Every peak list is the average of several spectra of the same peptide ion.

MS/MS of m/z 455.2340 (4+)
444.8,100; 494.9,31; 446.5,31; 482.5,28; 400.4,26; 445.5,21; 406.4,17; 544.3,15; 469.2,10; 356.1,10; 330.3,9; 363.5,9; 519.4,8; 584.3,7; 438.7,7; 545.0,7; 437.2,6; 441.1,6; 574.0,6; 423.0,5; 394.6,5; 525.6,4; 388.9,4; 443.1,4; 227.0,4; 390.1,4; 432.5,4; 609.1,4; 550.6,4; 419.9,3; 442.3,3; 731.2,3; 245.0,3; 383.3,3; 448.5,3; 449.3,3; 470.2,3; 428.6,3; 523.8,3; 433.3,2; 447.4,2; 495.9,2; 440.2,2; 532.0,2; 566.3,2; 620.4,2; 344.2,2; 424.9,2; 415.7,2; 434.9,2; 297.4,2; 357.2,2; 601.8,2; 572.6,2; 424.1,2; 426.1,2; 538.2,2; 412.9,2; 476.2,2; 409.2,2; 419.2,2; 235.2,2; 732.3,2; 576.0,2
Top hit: EDELDEVVLRPNPHR
Match probability: 0.99
Explained intensity: 56%; Taxon: Schizosaccharomyces pombe; Residues the ladder does not order: E1-D2, L9-R10, P11-R15
What each peak is: b(2) at 245.0, y(8)(3+) at 330.3, b(3)-H2O at 356.1, b(3)-H2O isotope at 357.2, y(9)(3+) at 363.5, y(10)(3+) at 406.4, y(11)(3+) at 444.8, y(7)(2+) at 445.5, b(4)-H2O at 469.2, b(4)-H2O isotope at 470.2, y(12)(3+) at 482.5, y(8)(2+) at 494.9, y(9)(2+) at 544.3, y(5) at 620.4, b(6) at 731.2, b(6) isotope at 732.3

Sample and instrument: Species sampled: Schizosaccharomyces pombe. The peptide ions were fragmented by CID. MS2 resolution: low (0.5 m/z tolerance).